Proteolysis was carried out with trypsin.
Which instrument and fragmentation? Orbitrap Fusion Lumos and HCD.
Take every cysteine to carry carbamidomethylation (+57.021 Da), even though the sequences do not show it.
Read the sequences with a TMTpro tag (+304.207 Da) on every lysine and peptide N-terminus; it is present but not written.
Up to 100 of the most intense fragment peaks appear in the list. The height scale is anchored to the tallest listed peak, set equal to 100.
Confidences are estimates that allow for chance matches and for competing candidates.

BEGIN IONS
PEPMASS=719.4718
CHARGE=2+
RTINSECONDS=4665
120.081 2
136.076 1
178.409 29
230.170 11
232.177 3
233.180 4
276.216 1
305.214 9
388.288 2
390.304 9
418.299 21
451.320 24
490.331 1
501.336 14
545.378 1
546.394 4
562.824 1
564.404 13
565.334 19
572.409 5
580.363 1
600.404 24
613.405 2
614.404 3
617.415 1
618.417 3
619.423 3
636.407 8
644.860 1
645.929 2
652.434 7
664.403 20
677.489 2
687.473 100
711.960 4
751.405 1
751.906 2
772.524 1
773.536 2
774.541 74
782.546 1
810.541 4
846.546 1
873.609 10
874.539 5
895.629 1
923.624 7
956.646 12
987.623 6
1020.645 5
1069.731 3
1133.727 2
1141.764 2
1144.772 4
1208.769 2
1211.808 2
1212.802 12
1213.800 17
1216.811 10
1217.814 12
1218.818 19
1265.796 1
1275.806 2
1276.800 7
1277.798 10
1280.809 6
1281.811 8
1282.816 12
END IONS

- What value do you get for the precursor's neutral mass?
  Neutral mass = 2 × (m/z − 1.00728) = 1436.929 Da.

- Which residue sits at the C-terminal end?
  Lysine, K.

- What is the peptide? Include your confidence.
  LM(+15.99)VPLLK
Match confidence: 99%
Runners-up: n/a

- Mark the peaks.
  m/z 451.320: y1 +K
m/z 564.404: y2 +L
m/z 677.489: y3 +L
m/z 774.541: y4 +P
m/z 873.609: y5 +V
m/z 1020.645: y6 +M(+15.99)
m/z 418.299: b1 +L
m/z 565.334: b2 +M(+15.99)
m/z 664.403: b3 +V
m/z 874.539: b5 +PL
m/z 987.623: b6 +L
m/z 546.394: y2-H2O
m/z 956.646: y6-CH4SO
m/z 501.336: b2-CH4SO
m/z 600.404: b3-CH4SO
m/z 810.541: b5-CH4SO
m/z 923.624: b6-CH4SO
m/z 390.304: a1
m/z 636.407: a3
m/z 846.546: a5
m/z 687.473: precursor-CH4SO++
m/z 305.214: whole tag

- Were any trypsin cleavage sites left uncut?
  None present.